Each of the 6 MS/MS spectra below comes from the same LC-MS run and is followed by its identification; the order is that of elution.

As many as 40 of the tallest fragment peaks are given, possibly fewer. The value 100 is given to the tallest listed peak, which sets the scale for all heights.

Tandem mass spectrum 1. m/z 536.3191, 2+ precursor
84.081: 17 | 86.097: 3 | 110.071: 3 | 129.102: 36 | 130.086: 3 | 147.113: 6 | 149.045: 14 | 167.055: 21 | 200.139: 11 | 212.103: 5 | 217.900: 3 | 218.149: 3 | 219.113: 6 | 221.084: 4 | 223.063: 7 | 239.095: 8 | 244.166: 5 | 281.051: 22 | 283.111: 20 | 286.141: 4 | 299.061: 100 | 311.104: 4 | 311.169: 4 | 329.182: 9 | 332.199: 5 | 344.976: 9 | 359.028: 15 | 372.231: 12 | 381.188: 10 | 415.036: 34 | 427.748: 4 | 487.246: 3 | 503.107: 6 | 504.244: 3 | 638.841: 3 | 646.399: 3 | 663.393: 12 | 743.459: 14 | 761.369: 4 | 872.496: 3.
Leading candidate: AKEPPFVRK [0.90]
Error: -0.0 ppm | Cleavages seen: 4 of 8
Peak labels:
84.081: 17 [Imm-K-NH3] | 86.097: 3 [?] | 110.071: 3 [?] | 129.102: 36 [y1-H2O] | 130.086: 3 [y1-NH3] | 147.113: 6 [y1] | 149.045: 14 [?] | 167.055: 21 [?] | 200.139: 11 [b2] | 212.103: 5 [?] | 217.900: 3 [?] | 218.149: 3 [?] | 219.113: 6 [?] | 221.084: 4 [?] | 223.063: 7 [?] | 239.095: 8 [?] | 244.166: 5 [?] | 281.051: 22 [?] | 283.111: 20 [?] | 286.141: 4 [?] | 299.061: 100 [?] | 311.104: 4 [?] | 311.169: 4 [b3-H2O] | 329.182: 9 [b3] | 332.199: 5 [?] | 344.976: 9 [?] | 359.028: 15 [?] | 372.231: 12 [y6²⁺] | 381.188: 10 [?] | 415.036: 34 [?] | 427.748: 4 [y7-H2O²⁺] | 487.246: 3 [?] | 503.107: 6 [?] | 504.244: 3 [?] | 638.841: 3 [?] | 646.399: 3 [y5] | 663.393: 12 [?] | 743.459: 14 [y6] | 761.369: 4 [?] | 872.496: 3 [y7].

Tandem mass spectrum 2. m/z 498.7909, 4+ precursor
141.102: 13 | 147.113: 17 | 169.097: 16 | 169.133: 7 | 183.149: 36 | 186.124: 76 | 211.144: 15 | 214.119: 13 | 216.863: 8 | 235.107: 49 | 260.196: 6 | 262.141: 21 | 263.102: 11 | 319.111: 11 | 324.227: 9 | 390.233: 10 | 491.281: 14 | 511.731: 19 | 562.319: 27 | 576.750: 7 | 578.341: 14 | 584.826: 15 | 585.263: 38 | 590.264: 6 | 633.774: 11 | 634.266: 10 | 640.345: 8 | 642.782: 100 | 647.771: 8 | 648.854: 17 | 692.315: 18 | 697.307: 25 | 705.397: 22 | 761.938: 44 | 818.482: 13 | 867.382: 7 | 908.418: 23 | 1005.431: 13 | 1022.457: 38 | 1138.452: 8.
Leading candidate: MKPILLQGHERSITQIK [0.99]
Error: -0.3 ppm | Cleavages seen: 8 of 16
Peak labels:
141.102: 13 [?] | 147.113: 17 [y1] | 169.097: 16 [?] | 169.133: 7 [?] | 183.149: 36 [?] | 186.124: 76 [?] | 211.144: 15 [?] | 214.119: 13 [?] | 216.863: 8 [?] | 235.107: 49 [?] | 260.196: 6 [y2] | 262.141: 21 [?] | 263.102: 11 [?] | 319.111: 11 [?] | 324.227: 9 [?] | 390.233: 10 [?] | 491.281: 14 [?] | 511.731: 19 [?] | 562.319: 27 [?] | 576.750: 7 [?] | 578.341: 14 [y15³⁺] | 584.826: 15 [y10²⁺] | 585.263: 38 [?] | 590.264: 6 [?] | 633.774: 11 [?] | 634.266: 10 [?] | 640.345: 8 [y11-NH3²⁺] | 642.782: 100 [?] | 647.771: 8 [?] | 648.854: 17 [y11²⁺] | 692.315: 18 [?] | 697.307: 25 [?] | 705.397: 22 [y12²⁺] | 761.938: 44 [y13²⁺] | 818.482: 13 [y14²⁺] | 867.382: 7 [?] | 908.418: 23 [?] | 1005.431: 13 [?] | 1022.457: 38 [?] | 1138.452: 8 [?].

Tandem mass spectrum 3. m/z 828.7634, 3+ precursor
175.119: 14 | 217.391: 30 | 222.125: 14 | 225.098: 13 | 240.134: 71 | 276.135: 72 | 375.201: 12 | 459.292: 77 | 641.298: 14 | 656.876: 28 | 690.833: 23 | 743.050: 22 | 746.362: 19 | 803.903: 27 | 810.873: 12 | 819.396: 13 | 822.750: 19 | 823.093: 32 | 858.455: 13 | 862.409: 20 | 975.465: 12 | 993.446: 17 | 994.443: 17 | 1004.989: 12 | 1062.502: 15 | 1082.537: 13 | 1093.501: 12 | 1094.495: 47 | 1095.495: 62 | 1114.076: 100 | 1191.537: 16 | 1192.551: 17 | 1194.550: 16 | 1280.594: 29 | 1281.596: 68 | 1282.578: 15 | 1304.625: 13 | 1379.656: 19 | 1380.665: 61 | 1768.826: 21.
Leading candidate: EKPDGELLGIKLESGEQSDPKSK [0.90]
Error: -2.9 ppm | Cleavages seen: 7 of 22
Peak labels:
175.119: 14 [?] | 217.391: 30 [?] | 222.125: 14 [?] | 225.098: 13 [?] | 240.134: 71 [b2-H2O] | 276.135: 72 [?] | 375.201: 12 [?] | 459.292: 77 [y4] | 641.298: 14 [?] | 656.876: 28 [?] | 690.833: 23 [?] | 743.050: 22 [y21³⁺] | 746.362: 19 [?] | 803.903: 27 [?] | 810.873: 12 [?] | 819.396: 13 [?] | 822.750: 19 [precursor-H2O³⁺] | 823.093: 32 [precursor-NH3³⁺] | 858.455: 13 [y16²⁺] | 862.409: 20 [?] | 975.465: 12 [y9] | 993.446: 17 [?] | 994.443: 17 [?] | 1004.989: 12 [b19-NH3²⁺] | 1062.502: 15 [y10] | 1082.537: 13 [?] | 1093.501: 12 [?] | 1094.495: 47 [?] | 1095.495: 62 [?] | 1114.076: 100 [y21²⁺] | 1191.537: 16 [y11] | 1192.551: 17 [?] | 1194.550: 16 [?] | 1280.594: 29 [?] | 1281.596: 68 [?] | 1282.578: 15 [?] | 1304.625: 13 [y12] | 1379.656: 19 [?] | 1380.665: 61 [?] | 1768.826: 21 [?].

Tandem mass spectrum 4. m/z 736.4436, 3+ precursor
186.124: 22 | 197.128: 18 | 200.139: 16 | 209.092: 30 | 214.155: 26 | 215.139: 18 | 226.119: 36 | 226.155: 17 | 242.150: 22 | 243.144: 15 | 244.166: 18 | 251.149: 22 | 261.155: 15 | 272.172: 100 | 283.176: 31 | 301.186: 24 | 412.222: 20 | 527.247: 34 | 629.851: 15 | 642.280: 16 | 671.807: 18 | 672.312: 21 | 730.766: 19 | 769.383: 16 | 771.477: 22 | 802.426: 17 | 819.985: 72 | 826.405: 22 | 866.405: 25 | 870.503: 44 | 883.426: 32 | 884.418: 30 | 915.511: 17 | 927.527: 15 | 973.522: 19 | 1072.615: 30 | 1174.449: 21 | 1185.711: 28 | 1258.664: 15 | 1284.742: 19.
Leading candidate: QLLLTPSAVVIVEDAKVKQR [0.90]
Error: +1.8 ppm | Cleavages seen: 6 of 19
Peak labels:
186.124: 22 [?] | 197.128: 18 [?] | 200.139: 16 [?] | 209.092: 30 [?] | 214.155: 26 [a2] | 215.139: 18 [?] | 226.119: 36 [?] | 226.155: 17 [?] | 242.150: 22 [b2] | 243.144: 15 [?] | 244.166: 18 [?] | 251.149: 22 [?] | 261.155: 15 [?] | 272.172: 100 [?] | 283.176: 31 [?] | 301.186: 24 [?] | 412.222: 20 [?] | 527.247: 34 [?] | 629.851: 15 [?] | 642.280: 16 [?] | 671.807: 18 [?] | 672.312: 21 [?] | 730.766: 19 [precursor-NH3³⁺] | 769.383: 16 [?] | 771.477: 22 [?] | 802.426: 17 [?] | 819.985: 72 [y15²⁺] | 826.405: 22 [?] | 866.405: 25 [?] | 870.503: 44 [y16²⁺] | 883.426: 32 [?] | 884.418: 30 [?] | 915.511: 17 [?] | 927.527: 15 [?] | 973.522: 19 [?] | 1072.615: 30 [y9] | 1174.449: 21 [?] | 1185.711: 28 [y10] | 1258.664: 15 [?] | 1284.742: 19 [y11].

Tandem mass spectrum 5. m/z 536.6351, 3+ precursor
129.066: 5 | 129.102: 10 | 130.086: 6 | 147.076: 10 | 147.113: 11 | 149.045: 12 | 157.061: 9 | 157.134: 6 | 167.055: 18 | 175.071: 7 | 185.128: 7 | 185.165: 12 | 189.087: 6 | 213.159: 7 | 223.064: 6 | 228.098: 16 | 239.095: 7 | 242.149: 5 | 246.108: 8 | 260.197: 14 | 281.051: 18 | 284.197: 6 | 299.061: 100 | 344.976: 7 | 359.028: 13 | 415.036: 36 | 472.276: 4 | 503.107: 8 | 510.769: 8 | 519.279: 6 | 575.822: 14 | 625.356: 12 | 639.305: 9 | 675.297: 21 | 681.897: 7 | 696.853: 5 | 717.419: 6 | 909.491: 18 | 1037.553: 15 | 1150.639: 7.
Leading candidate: SSALVIQSYIRGWK [0.99]
Error: +0.2 ppm | Cleavages seen: 7 of 13
Peak labels:
129.066: 5 [?] | 129.102: 10 [y1-H2O] | 130.086: 6 [y1-NH3] | 147.076: 10 [a2] | 147.113: 11 [y1] | 149.045: 12 [?] | 157.061: 9 [b2-H2O] | 157.134: 6 [?] | 167.055: 18 [?] | 175.071: 7 [b2] | 185.128: 7 [?] | 185.165: 12 [?] | 189.087: 6 [?] | 213.159: 7 [?] | 223.064: 6 [?] | 228.098: 16 [b3-H2O] | 239.095: 7 [?] | 242.149: 5 [?] | 246.108: 8 [b3] | 260.197: 14 [?] | 281.051: 18 [?] | 284.197: 6 [int(ALV)] | 299.061: 100 [?] | 344.976: 7 [?] | 359.028: 13 [?] | 415.036: 36 [?] | 472.276: 4 [?] | 503.107: 8 [?] | 510.769: 8 [y8-NH3²⁺] | 519.279: 6 [y8²⁺] | 575.822: 14 [y9²⁺] | 625.356: 12 [y10²⁺] | 639.305: 9 [?] | 675.297: 21 [?] | 681.897: 7 [y11²⁺] | 696.853: 5 [?] | 717.419: 6 [y12²⁺] | 909.491: 18 [y7] | 1037.553: 15 [y8] | 1150.639: 7 [y9].

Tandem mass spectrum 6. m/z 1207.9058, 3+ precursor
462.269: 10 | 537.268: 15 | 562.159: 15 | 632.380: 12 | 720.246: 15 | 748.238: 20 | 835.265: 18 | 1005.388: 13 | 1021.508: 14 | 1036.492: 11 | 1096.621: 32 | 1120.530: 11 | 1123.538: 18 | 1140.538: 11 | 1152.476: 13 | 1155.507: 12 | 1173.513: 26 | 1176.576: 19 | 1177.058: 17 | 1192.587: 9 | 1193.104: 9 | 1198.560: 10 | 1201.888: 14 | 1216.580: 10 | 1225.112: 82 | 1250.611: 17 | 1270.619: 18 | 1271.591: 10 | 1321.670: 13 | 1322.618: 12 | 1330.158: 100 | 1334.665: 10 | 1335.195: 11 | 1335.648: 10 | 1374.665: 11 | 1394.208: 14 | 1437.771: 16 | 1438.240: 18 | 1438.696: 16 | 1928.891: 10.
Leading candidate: SDEDDWSKPLPPSERLEQELFSGGNTGINFEK [0.90]
Error: +1.3 ppm | Cleavages seen: 9 of 31
Peak labels:
462.269: 10 [?] | 537.268: 15 [y4] | 562.159: 15 [b5] | 632.380: 12 [?] | 720.246: 15 [a6] | 748.238: 20 [b6] | 835.265: 18 [b7] | 1005.388: 13 [?] | 1021.508: 14 [?] | 1036.492: 11 [y10] | 1096.621: 32 [?] | 1120.530: 11 [?] | 1123.538: 18 [y11] | 1140.538: 11 [?] | 1152.476: 13 [?] | 1155.507: 12 [b10-H2O] | 1173.513: 26 [b10] | 1176.576: 19 [b20²⁺] | 1177.058: 17 [?] | 1192.587: 9 [?] | 1193.104: 9 [?] | 1198.560: 10 [?] | 1201.888: 14 [precursor-H2O³⁺] | 1216.580: 10 [y22-NH3²⁺] | 1225.112: 82 [y22²⁺] | 1250.611: 17 [?] | 1270.619: 18 [y12] | 1271.591: 10 [?] | 1321.670: 13 [y24-NH3²⁺] | 1322.618: 12 [?] | 1330.158: 100 [y24²⁺] | 1334.665: 10 [?] | 1335.195: 11 [?] | 1335.648: 10 [?] | 1374.665: 11 [?] | 1394.208: 14 [y25²⁺] | 1437.771: 16 [?] | 1438.240: 18 [?] | 1438.696: 16 [?] | 1928.891: 10 [?].

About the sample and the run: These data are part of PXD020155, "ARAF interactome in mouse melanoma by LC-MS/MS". Sample: Mus musculus. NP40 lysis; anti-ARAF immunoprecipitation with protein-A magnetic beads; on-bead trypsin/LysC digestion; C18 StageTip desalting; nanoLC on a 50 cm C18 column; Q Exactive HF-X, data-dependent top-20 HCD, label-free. Sample details: strain: NRAS-mutated mouse melanoma cells; material: cultured melanoma cells; medium: HAM F-12 with 10% fetal bovine serum; extract: anti-ARAF immunoprecipitation, on-bead tryptic digest. enzyme=trypsin. Mass spectrometer Q Exactive HF-X, fragmentation HCD.